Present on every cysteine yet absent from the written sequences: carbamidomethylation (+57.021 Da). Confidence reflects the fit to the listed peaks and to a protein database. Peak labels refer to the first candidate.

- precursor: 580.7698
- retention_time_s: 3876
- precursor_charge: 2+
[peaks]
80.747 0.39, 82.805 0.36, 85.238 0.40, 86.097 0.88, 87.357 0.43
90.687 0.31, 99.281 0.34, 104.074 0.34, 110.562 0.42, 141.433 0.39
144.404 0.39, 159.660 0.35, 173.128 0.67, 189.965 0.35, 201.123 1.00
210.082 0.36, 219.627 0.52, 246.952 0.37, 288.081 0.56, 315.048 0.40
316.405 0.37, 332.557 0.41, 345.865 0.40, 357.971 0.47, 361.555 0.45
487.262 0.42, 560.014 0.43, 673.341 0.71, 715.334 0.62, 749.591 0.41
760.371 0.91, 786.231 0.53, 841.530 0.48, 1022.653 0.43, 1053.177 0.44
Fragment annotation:
  86.10 immonium L/I
  288.08 b3
  487.26 y4
  673.34 y5
  760.37 y6
Peptide: DDGLSWSQPR
Confidence: fairly high
PTMs: none | Calculated mass: 1159.5258 Da | Explained intensity: 21% | Bond coverage: 4 of 9 | Protein match: Sialidase-1 (NEU1, A0A671WYB5) | Residues: 163-172 | Stretches of unproven order: D1-G3, S7-R10

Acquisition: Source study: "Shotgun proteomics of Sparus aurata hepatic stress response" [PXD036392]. Biological source: Sparus aurata. Conditions of this sample: material: liver; trial: net handling; time: 45 days. Proteolysis was carried out with trypsin. Acquisition was done on Q Exactive.